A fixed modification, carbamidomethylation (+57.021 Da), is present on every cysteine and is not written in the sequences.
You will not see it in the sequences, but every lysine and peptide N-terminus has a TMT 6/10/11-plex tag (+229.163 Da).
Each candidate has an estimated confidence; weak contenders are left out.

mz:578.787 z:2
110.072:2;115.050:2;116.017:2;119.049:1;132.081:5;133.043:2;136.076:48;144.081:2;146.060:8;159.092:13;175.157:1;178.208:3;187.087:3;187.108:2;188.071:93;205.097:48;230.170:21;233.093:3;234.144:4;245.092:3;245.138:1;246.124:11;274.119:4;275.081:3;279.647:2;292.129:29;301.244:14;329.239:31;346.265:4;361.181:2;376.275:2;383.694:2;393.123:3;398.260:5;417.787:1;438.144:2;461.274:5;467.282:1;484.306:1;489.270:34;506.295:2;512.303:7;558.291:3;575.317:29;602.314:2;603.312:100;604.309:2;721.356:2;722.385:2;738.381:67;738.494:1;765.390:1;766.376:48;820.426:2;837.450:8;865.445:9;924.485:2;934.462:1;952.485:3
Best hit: VCNYVSW (very high, 99%)
Mods: only the fixed ones; Calculated monoisotopic mass: 1155.5586 Da; Share of listed intensity explained: 74%; Bonds covered: 6 of 6; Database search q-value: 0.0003; Protein match: Serine protease 1 (PRSS1, P00760); Location: 232-238; Neutral mass: 1155.559 Da
Identified fragments:
110.072:2 ?;115.050:2 ?;116.017:2 ?;119.049:1 ?;132.081:5 ?;133.043:2 imm. C(cam);136.076:48 imm. Y;144.081:2 ?;146.060:8 ?;159.092:13 imm. W;175.157:1 ?;178.208:3 ?;187.087:3 y1-H2O;187.108:2 VS internal;188.071:93 ?;205.097:48 y1;230.170:21 cleaved tag;233.093:3 ?;234.144:4 ?;245.092:3 ?;245.138:1 ?;246.124:11 ?;274.119:4 y2-H2O;275.081:3 CN internal;279.647:2 ?;292.129:29 y2;301.244:14 a1;329.239:31 b1;346.265:4 ?;361.181:2 ?;376.275:2 ?;383.694:2 ?;393.123:3 ?;398.260:5 ?;417.787:1 ?;438.144:2 CNY internal;461.274:5 a2;467.282:1 ?;484.306:1 ?;489.270:34 b2;506.295:2 ?;512.303:7 ?;558.291:3 ?;575.317:29 a3;602.314:2 ?;603.312:100 b3;604.309:2 ?;721.356:2 ?;722.385:2 ?;738.381:67 a4;738.494:1 ?;765.390:1 ?;766.376:48 b4;820.426:2 ?;837.450:8 a5;865.445:9 b5;924.485:2 a6;934.462:1 b6-H2O;952.485:3 b6

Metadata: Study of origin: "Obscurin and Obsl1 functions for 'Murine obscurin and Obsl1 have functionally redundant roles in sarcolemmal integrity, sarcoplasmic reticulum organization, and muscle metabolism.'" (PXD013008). Species sampled: Mus musculus. Conditions of this sample: run type: fraction series; material: soleus muscle. Digestion of the proteins employed trypsin. The spectra come from LTQ Orbitrap Elite, and fragmentation was by HCD.